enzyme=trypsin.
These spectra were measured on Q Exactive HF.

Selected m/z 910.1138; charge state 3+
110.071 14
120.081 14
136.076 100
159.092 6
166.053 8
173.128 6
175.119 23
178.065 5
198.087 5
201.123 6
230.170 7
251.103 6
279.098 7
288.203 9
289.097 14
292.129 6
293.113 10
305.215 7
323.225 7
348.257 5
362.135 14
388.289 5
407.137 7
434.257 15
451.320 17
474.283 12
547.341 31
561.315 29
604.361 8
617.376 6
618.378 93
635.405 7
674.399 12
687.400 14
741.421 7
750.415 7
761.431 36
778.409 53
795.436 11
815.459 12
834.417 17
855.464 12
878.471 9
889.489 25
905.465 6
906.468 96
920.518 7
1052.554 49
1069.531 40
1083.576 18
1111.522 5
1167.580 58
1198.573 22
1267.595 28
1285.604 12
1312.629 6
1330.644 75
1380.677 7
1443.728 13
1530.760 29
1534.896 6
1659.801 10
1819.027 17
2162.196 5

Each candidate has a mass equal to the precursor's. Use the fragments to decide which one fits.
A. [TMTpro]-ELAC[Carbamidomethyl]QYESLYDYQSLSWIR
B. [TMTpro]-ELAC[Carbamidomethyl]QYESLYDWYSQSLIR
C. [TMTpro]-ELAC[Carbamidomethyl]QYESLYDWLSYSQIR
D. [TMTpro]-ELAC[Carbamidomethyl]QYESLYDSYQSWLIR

Final answer: A, [TMTpro]-ELAC[Carbamidomethyl]QYESLYDYQSLSWIR.

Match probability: 99%
Peak identities: 175.12: y1 | 288.20: y2 | 474.28: y3 | 561.32: y4 | 674.40: y5 | 761.43: y6 | 889.49: y7 | 1052.55: y8 | 1167.58: y9 | 1330.64: y10 | 1443.73: y11 | 1530.76: y12 | 1659.80: y13 | 434.26: b1 | 547.34: b2 | 618.38: b3 | 778.41: b4 | 906.47: b5 | 1069.53: b6 | 1198.57: b7 | 1285.60: b8 | 1312.63: y10-H2O | 1267.60: b8-H2O | 1380.68: b9-H2O | 750.42: a4 | 878.47: a5 | 173.13: internal SL-CO | 201.12: internal SL | 251.10: internal YD-CO | 279.10: internal YD | 289.10: internal C[Carbamidomethyl]Q | 292.13: internal QY | 293.11: internal YE | 136.08: imm(Y) | 159.09: imm(W) | 305.22: intact tag